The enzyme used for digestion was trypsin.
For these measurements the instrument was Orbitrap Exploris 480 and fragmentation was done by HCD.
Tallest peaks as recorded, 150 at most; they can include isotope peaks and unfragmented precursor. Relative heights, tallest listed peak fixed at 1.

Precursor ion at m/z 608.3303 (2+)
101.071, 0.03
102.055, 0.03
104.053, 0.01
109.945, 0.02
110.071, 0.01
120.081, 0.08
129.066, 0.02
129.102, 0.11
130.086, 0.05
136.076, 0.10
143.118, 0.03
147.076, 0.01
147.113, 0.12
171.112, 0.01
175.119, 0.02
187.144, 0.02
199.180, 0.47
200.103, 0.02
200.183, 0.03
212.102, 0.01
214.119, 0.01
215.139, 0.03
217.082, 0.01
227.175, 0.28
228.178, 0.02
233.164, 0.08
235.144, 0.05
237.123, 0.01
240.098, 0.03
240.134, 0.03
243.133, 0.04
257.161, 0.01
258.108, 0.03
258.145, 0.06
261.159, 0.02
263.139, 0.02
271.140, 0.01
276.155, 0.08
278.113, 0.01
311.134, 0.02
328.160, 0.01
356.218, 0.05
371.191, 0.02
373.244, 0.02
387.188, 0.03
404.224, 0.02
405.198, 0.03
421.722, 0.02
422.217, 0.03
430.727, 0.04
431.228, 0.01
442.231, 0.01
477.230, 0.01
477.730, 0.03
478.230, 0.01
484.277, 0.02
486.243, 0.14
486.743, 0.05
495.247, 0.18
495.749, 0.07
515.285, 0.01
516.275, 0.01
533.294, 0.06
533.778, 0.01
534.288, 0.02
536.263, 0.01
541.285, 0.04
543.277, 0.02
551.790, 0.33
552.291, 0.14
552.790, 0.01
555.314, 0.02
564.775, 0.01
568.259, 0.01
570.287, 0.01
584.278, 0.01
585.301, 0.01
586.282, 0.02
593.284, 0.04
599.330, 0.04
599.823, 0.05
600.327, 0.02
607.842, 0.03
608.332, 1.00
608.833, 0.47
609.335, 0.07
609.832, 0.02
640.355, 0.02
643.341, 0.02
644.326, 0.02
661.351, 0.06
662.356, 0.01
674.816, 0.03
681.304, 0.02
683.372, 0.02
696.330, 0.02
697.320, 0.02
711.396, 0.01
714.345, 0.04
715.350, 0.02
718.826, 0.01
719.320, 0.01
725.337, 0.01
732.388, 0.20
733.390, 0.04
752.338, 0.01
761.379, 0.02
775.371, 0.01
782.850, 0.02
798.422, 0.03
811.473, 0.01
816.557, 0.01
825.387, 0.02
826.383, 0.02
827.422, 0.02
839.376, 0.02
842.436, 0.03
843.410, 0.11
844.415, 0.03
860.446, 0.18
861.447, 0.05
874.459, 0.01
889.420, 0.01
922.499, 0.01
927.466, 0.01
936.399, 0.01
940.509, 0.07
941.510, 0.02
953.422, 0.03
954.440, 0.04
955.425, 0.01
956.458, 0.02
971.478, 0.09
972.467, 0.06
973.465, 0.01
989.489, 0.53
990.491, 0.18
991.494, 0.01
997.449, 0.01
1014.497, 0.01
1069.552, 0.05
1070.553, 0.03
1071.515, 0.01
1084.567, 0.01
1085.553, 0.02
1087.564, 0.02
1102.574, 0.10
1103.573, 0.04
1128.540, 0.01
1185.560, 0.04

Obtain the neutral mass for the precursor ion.
1214.646 Da, the result of (m/z minus 1.00728) times 2.

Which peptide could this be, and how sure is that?
ILEQAQKEEK, 99%

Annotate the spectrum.
imm(Q) 101.071
imm(E) 102.055
y(1)-18 129.102
y(1)-17 130.086
y(1) 147.113
a(2) 199.180
int QA 200.103
a(2) M+1 200.183
int LE-28 215.139
b(2) 227.175
b(2) M+1 228.178
int EQ-18 240.098
int LE 243.133
int QK 257.161
int EQ 258.108
y(2)-18 258.145
y(2) 276.155
int QAQ 328.160
b(3) 356.218
int LEQ 371.191
y(3)-18 387.188
y(3) 405.198
y(7)-18^2+ 421.722
y(7)-17^2+ 422.217
y(7)^2+ 430.727
y(7)^2+ M+1 431.228
int LEQA 442.231
b(4) 484.277
y(8)-18^2+ 486.243
y(8)-18^2+ M+1 486.743
y(8)^2+ 495.247
y(8)^2+ M+1 495.749
y(4)-18 515.285
y(4) 533.294
y(9)-17^2+ 543.277
y(9)^2+ 551.790
y(9)^2+ M+1 552.291
y(9)^2+ M+2 552.790
b(5) 555.314
p-18^2+ 599.330
p-17^2+ 599.823
p-17^2+ M+1 600.327
p^2+ 608.332
p^2+ M+1 608.833
p^2+ M+2 609.335
p^2+ M+3 609.832
y(5)-18 643.341
y(5)-17 644.326
y(5) 661.351
y(5) M+1 662.356
b(6) 683.372
y(6) 732.388
y(6) M+1 733.390
b(7) 811.473
y(7)-18 842.436
y(7) 860.446
y(7) M+1 861.447
b(8)-18 922.499
b(8) 940.509
b(8) M+1 941.510
y(8)-18 971.478
y(8)-17 972.467
y(8)-17 M+1 973.465
y(8) 989.489
y(8) M+1 990.491
y(8) M+2 991.494
b(9) 1069.552
b(9) M+1 1070.553
y(9)-18 1084.567
y(9)-17 1085.553
y(9) 1102.574
y(9) M+1 1103.573

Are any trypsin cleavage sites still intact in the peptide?
missed=1; after K7.

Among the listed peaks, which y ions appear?
y1, y2, y3, y4, y5, y6, y7, y8 and y9.

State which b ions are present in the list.
b2, b3, b4, b5, b6, b7, b8 and b9.

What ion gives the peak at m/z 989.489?
Assignment for m/z 989.489: y(8), i.e. the last 8 residues (EQAQKEEK), charge 1+.